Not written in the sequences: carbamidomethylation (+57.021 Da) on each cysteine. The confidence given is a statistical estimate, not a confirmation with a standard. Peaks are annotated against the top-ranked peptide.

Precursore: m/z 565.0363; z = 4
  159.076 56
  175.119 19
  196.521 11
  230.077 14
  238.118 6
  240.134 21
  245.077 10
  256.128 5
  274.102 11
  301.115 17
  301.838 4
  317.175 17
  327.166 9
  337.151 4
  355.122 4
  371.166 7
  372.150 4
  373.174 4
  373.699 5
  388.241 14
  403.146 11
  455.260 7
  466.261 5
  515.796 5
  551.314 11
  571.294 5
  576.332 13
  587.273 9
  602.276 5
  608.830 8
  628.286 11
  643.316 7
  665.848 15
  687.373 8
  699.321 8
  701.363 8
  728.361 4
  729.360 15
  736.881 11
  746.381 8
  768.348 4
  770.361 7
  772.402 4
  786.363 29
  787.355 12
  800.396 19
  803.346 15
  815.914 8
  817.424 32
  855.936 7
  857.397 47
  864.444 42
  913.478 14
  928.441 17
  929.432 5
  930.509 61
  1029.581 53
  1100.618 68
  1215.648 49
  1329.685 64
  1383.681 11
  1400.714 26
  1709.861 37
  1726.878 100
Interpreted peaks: y1+ +R = 175.119; y3+ +GR = 388.241; y7+ = 746.381; y7++ = 373.699; y8+ +A = 817.424; y9+ +L = 930.509; y10+ +V = 1029.581; y11+ +A = 1100.618; y12+ +D = 1215.648; y13+ +N = 1329.685; y14+ +A = 1400.714; y18+ = 1726.878; b2+ +SA = 159.076; b3+ +D = 274.102; b4+ +E = 403.146; b6+ +KP = 628.286; b8+ +SA = 786.363; b9+ +A = 857.397; b10+ +A = 928.441; y5-NH3+ = 571.294; y7-NH3+ = 729.360; y8-NH3+ = 800.396; y9-NH3+ = 913.478; y14-NH3+ = 1383.681; y18-NH3+ = 1709.861; b8-H2O+ = 768.348; internal ND = 230.077; internal PSA-H2O = 238.118; internal DE = 245.077; internal PSA = 256.128; internal AND = 301.115; internal PSAA = 327.166; internal AAND = 372.150; internal DEK = 373.174
What it could be: {"SADEKPSAAANDAVLASAAEGRR": "99%"}
Formula: C91H153N31O36 | Monoisotopic mass: 2256.1095 Da | Precursor mass error: +2.9 ppm | Source protein: RRM domain-containing protein (SMACR_04785, A0A8S9A4D6) | Residues: 33-55 | Taxon: Sordaria macrospora | Order not fixed by the main ion series: S1-A2, S7-A8, S17-E20, G21-R22

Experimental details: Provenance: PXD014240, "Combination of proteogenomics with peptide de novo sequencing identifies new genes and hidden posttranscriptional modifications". Organism: Sordaria macrospora. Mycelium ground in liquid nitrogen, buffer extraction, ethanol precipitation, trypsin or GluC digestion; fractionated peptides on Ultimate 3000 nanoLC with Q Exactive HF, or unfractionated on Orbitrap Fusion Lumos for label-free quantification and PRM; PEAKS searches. Conditions of this sample: strain: R19027 (wild type); genotype: wild type; genome: PRJNA391581; material: mycelium; time: 7 days; medium: BMM liquid medium; method: trypsin digestion, pH 8. Peptides were generated by digestion with trypsin.